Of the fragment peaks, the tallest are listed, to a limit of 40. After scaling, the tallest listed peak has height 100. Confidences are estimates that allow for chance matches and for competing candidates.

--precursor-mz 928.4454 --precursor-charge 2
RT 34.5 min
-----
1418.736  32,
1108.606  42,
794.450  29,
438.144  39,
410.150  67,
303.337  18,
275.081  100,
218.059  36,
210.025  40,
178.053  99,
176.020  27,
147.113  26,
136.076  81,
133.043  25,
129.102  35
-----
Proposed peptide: C(cam)GGYYFNSIYRTNLK
Assignment confidence: 0.90
Not ruled out: none in contention
Modified residues: carbamidomethylation on C1 | Formula: C84H122N22O24S | Precursor error: +2.1 ppm | Observed mass: 1854.876 Da
Ions assigned:
129.102,y1-H2O
133.043,a1
136.076,imm. Y
147.113,y1
218.059,b2
275.081,b3
410.150,a4
438.144,b4
794.450,y6
1108.606,y9
1418.736,y11

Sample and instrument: Taxonomy: Macrostomum lignano. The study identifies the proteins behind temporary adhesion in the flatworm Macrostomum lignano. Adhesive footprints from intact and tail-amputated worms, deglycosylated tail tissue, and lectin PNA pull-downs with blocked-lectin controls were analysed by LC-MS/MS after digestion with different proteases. Sample details: strain: DV1; material: adhesive footprints. The protein sample was treated with trypsin for digestion. MS instrument: Q Exactive | fragmentation: HCD.